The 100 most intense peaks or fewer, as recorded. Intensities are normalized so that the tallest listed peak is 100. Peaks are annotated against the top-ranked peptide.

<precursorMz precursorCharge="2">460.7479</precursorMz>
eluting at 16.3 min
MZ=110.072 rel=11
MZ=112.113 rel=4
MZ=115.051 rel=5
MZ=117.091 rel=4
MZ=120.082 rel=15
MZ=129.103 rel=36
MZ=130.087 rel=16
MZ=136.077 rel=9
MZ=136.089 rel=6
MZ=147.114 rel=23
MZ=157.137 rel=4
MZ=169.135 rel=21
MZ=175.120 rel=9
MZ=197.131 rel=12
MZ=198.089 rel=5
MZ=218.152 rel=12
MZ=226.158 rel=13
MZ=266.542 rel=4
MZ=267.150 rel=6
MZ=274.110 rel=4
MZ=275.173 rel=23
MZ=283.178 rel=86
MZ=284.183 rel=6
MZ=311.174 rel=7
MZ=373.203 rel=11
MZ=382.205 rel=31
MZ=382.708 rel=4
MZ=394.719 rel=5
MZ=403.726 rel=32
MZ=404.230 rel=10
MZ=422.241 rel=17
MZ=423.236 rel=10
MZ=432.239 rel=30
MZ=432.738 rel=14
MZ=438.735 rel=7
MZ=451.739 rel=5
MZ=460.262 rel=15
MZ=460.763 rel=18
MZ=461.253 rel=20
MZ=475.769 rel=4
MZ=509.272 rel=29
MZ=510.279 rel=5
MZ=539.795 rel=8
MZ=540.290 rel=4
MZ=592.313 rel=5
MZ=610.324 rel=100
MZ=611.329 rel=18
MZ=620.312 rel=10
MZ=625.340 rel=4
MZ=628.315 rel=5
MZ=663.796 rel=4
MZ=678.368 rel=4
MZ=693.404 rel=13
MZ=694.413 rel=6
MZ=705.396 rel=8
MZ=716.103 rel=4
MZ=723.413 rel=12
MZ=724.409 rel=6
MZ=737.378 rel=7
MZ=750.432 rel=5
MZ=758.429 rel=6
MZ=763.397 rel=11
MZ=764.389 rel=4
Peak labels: 147.114 y1 +K, 218.152 y2 +A, 275.173 y3 +G, 422.241 y4 +F, 509.272 y5 +S, 610.324 y6 +T, 723.413 y7 +L, 403.726 y8²⁺ +T(-18.01), 432.239 y9²⁺ +G, 115.051 b2 +GG, 198.089 b3 +T(-18.01), 311.174 b4 +L, 129.103 y1-H2O, 130.087 y1-NH3, 404.230 y4-H2O, 592.313 y6-H2O, 705.396 y7-H2O, 394.719 y8-H2O²⁺, 423.236 y9-H2O²⁺, 628.315 b7-H2O, 283.178 a4, 451.739 precursor-H2O²⁺, 169.135 T(-18.01)L-CO internal, 197.131 T(-18.01)L internal, 120.082 immonium F, 284.183 a4+i, 432.738 y9²⁺+i, 510.279 y5+i, 611.329 y6+i
Rank 1: GGT(-18.01)LTSFGAK (highly likely)
Calculated monoisotopic mass: 919.4763 Da
Mass error: +5.3 ppm
Cleavages seen: 9 of 9
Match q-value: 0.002
Protein match: Electron transfer flavoprotein-ubiquinone oxidoreductase (C3Y92_01770, A0A4P6HHS5)
Precursor neutral mass: 919.481 Da

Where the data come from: The sample: material: cells; genotype: wild type; treatment: electron donor: ethanol; dose: 20 mM; medium: sulfate basal medium with cobalt and vitamin B12; time: mid-exponential phase. The sample was digested using trypsin. For these measurements the instrument was Orbitrap Exploris 480 and fragmentation was done by HCD.